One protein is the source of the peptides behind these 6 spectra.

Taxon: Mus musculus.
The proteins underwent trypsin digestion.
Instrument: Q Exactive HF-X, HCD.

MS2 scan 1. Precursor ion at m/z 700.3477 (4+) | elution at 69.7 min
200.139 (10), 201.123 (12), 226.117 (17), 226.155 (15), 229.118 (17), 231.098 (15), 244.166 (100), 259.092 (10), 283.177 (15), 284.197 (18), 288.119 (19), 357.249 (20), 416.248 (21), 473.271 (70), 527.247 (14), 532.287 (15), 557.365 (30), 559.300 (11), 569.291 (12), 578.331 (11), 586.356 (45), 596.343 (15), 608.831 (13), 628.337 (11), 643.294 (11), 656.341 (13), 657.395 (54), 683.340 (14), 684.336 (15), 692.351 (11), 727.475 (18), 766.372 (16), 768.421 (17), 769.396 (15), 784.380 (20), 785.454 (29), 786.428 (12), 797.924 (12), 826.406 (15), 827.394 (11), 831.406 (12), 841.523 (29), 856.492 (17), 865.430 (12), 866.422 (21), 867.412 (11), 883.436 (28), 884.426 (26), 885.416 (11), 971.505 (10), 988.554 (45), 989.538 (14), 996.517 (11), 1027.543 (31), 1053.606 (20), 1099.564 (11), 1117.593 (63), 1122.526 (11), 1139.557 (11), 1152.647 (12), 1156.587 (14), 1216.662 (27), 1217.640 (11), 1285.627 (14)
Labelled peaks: y2-H2O (200.139); y2-NH3 (201.123); b3 (288.119); y4 (416.248); y5 (473.271); b6 (569.291); y6 (586.356); y7 (657.395); b7 (683.340); b8-H2O (766.372); y8-NH3 (768.421); b8 (784.380); y8 (785.454); y9 (856.492); b9-H2O (865.430); y17++ (866.422); b9 (883.436); b10 (996.517); y11 (1027.543); y12-NH3 (1139.557); y12 (1156.587); y13 (1285.627)
Proposed peptide: SAEPLANTVLASETEEEGNAQALGPTAK 0.99
Likely co-fragmented peptide: ALVEM[+15.9949]NGISLLPK, 2+, precursor 700.90. Ions: y2 (244.166); b3 (284.197); y3 (357.249); y5 (557.365); y10 (1117.593); y11 (1216.662)

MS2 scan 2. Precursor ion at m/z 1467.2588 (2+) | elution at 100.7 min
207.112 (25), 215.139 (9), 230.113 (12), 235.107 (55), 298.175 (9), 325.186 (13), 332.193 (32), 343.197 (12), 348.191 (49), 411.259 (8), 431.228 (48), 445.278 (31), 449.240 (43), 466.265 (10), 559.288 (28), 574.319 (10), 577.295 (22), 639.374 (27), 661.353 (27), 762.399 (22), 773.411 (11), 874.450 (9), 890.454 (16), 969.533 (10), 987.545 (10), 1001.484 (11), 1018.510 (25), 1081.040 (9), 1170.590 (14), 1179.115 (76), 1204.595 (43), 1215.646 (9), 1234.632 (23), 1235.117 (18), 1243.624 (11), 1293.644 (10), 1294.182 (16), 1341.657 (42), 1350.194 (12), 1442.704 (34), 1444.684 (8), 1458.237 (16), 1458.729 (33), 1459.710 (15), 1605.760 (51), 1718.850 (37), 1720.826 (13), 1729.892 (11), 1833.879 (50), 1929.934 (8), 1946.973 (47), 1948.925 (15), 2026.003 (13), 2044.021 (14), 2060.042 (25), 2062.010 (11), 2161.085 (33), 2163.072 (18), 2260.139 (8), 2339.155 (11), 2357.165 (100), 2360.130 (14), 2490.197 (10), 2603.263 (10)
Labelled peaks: a2 (207.112); internal LT (215.139); internal TQ (230.113); b2 (235.107); internal PVT (298.175); internal QPV (325.186); y3 (332.193); internal LTQ (343.197); b3 (348.191); internal PVTL (411.259); b4-H2O (431.228); y4 (445.278); b4 (449.240); b5-H2O (559.288); y5 (574.319); b5 (577.295); y6 (661.353); y7 (762.399); b7 (773.411); b8 (874.450); y8 (890.454); b9-H2O (969.533); b9 (987.545); y9-NH3 (1001.484); y9 (1018.510); y18++ (1081.040); y20-NH3++ (1170.590); y20++ (1179.115); y10 (1204.595); b11 (1215.646); y21-NH3++ (1234.632); y22++ (1293.644); y11 (1341.657); y23++ (1350.194); y12 (1442.704); p-H2O++ (1458.237); p-NH3++ (1458.729); y13 (1605.760); y14 (1718.850); b15 (1729.892); y15 (1833.879); y16-NH3 (1929.934); y16 (1946.973); b17-H2O (2026.003); b17 (2044.021); y17 (2060.042); y18 (2161.085); y19 (2260.139)
Proposed peptide: SFLTQPVTLLDIYTHWQQTSELGQK 0.99

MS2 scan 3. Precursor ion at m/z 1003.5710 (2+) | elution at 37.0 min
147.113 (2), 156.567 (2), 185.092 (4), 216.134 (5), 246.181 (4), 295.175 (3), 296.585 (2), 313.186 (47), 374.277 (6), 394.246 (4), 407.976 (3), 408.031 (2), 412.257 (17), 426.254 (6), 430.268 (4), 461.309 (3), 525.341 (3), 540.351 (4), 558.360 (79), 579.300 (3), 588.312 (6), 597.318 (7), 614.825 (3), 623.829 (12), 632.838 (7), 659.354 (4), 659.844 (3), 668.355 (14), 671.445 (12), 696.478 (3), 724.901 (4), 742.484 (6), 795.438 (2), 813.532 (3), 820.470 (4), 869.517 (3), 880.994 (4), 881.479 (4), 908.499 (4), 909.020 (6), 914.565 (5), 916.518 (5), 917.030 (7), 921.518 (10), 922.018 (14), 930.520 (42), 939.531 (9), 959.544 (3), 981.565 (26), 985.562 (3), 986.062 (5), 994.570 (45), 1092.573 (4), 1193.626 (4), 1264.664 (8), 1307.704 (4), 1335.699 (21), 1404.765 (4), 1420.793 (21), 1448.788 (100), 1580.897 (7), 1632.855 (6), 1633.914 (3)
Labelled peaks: y1 (147.113); internal PS (185.092); internal SK (216.134); y2 (246.181); internal PSK-H2O (295.175); internal PSK (313.186); y3 (374.277); internal PSKV (412.257); y4 (461.309); y5-H2O (540.351); y5 (558.360); b12-H2O++ (588.312); b12++ (597.318); b13-H2O++ (623.829); b13++ (632.838); b14-H2O++ (659.354); b14-NH3++ (659.844); b14++ (668.355); y6 (671.445); b15++ (724.901); y7 (742.484); b8 (820.470); b18++ (880.994); y18-NH3++ (909.020); y9 (914.565); b19-H2O++ (921.518); b19-NH3++ (922.018); b19++ (930.520); y19-NH3++ (959.544); p-H2O++ (994.570); b11 (1092.573); b12 (1193.626); b13 (1264.664); a14 (1307.704); b14 (1335.699); a15 (1420.793); b15 (1448.788); y16 (1580.897); b17 (1632.855)
Proposed peptide: ATPRPTPVNSATAALPSKVK 0.99

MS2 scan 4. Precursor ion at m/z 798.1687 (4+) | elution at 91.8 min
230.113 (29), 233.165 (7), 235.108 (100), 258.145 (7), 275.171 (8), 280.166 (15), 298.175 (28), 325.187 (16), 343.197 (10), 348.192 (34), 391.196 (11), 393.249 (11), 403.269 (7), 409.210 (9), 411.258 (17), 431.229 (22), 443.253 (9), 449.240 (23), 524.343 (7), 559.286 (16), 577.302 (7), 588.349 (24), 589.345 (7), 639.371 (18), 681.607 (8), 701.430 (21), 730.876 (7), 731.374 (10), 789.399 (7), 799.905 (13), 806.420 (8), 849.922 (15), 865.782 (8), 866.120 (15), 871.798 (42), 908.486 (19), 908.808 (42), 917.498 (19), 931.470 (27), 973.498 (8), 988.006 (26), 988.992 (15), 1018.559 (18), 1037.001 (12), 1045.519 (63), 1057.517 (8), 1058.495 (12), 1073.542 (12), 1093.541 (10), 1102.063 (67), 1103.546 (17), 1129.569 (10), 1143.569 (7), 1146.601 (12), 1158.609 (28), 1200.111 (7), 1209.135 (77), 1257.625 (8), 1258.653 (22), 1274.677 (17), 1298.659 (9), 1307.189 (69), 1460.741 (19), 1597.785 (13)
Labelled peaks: internal TQ (230.113); b2 (235.108); y2-NH3 (258.145); y2 (275.171); internal PVT-H2O (280.166); internal PVT (298.175); internal QPV (325.187); internal LTQ (343.197); b3 (348.192); y3 (403.269); internal PVTL (411.258); b4-H2O (431.229); internal TLLD (443.253); b4 (449.240); internal PVTLL (524.343); b5-H2O (559.286); b5 (577.302); y5 (588.349); internal PVTLLD (639.371); y6 (701.430); y12++ (730.876); y12++ isotope (731.374); y20+++ (806.420); y14++ (849.922); y22+++ (871.798); y8 (917.498); y15++ (931.470); y16++ (988.006); y9 (1018.559); y17-NH3++ (1037.001); y17++ (1045.519); y18-NH3++ (1093.541); y18++ (1102.063); y10-NH3 (1129.569); y10 (1146.601); y19++ (1158.609); y20-H2O++ (1200.111); y20++ (1209.135); y11-NH3 (1257.625); y21++ (1258.653); y11 (1274.677); y22-NH3++ (1298.659); y22++ (1307.189); y12 (1460.741); y13 (1597.785)
Proposed peptide: SFLTQPVTLLDIYTHWQQTSELGQKQK 0.99

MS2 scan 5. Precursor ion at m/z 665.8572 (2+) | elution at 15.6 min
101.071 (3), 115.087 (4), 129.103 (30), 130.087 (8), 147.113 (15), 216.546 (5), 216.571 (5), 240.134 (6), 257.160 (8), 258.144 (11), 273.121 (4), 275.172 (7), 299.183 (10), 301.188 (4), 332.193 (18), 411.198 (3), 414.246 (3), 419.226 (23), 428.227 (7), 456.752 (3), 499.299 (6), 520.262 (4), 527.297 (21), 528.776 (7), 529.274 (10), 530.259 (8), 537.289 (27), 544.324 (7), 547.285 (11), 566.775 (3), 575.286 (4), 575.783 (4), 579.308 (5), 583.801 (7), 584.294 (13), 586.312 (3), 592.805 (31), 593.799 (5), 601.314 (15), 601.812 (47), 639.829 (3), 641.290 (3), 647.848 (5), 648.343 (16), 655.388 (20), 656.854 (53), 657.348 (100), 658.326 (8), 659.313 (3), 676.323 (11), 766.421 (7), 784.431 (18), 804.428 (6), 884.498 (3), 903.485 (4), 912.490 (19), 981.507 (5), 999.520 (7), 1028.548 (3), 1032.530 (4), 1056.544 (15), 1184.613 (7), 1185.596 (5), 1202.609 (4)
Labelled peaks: imm. Q (101.071); a2 (115.087); y1-H2O (129.103); y1-NH3 (130.087); y1 (147.113); y2-H2O (257.160); y2-NH3 (258.144); internal QSG (273.121); y2 (275.172); b3 (299.183); y3 (332.193); b4-NH3 (411.198); y4 (419.226); b4 (428.227); b8++ (456.752); a5 (499.299); b10-NH3++ (520.262); b5 (527.297); b10++ (528.776); y5-H2O (529.274); y5-NH3 (530.259); y5 (547.285); b11-H2O++ (583.801); b11-NH3++ (584.294); y10-NH3++ (586.312); b11++ (592.805); b6 (655.388); p-H2O++ (656.854); p-NH3++ (657.348); y6 (676.323); b7-H2O (766.421); b7 (784.431); y7 (804.428); a8 (884.498); y8 (903.485); b8 (912.490); b9-H2O (981.507); b9 (999.520); a10 (1028.548); y9 (1032.530); b10 (1056.544); b11 (1184.613)
Proposed peptide: AAREVKEQSGQK 0.99

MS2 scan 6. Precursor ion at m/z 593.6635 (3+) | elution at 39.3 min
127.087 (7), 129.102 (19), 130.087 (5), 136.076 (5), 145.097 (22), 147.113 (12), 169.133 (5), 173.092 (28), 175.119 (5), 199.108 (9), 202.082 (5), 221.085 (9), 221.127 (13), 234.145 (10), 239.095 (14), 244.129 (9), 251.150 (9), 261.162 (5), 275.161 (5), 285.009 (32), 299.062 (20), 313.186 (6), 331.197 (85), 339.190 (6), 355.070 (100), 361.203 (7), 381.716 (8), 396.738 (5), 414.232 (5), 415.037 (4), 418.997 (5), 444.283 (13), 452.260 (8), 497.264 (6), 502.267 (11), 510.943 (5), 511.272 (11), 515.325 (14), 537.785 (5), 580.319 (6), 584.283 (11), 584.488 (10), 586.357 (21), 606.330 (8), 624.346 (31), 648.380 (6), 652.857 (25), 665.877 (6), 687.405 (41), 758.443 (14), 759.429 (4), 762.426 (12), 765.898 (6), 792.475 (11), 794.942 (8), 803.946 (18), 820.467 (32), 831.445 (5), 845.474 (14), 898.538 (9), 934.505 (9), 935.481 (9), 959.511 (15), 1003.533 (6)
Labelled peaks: y1-H2O (129.102); y1-NH3 (130.087); a2 (145.097); y1 (147.113); b2 (173.092); internal TP (199.108); internal NS (202.082); y2 (234.145); internal ATA (244.129); y3-H2O (313.186); y3 (331.197); b7++ (361.203); y9-H2O++ (414.232); y4 (444.283); internal TPRP (452.260); b10-H2O++ (502.267); b10++ (511.272); y5 (515.325); b11-H2O++ (537.785); y6 (586.357); b6-H2O (606.330); b6 (624.346); internal PRPTPV (648.380); y7 (687.405); y8 (758.443); a8 (792.475); y16-H2O++ (794.942); y16++ (803.946); b8 (820.467); y9 (845.474); b9 (934.505); y10 (959.511); b10-H2O (1003.533)
Proposed peptide: ATPRPTPVNSATAALPSK 0.99

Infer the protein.
Treacle protein (Tcof1, O08784).

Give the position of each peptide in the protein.
AAREVKEQSGQK (26-37), SFLTQPVTLLDIYTHWQQTSELGQK (38-62), SFLTQPVTLLDIYTHWQQTSELGQKQK (38-64), ATPRPTPVNSATAALPSK (103-120), ATPRPTPVNSATAALPSKVK (103-122), SAEPLANTVLASETEEEGNAQALGPTAK (158-185).

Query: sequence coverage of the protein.
They cover 7% of the protein, 87 of its 1320 residues.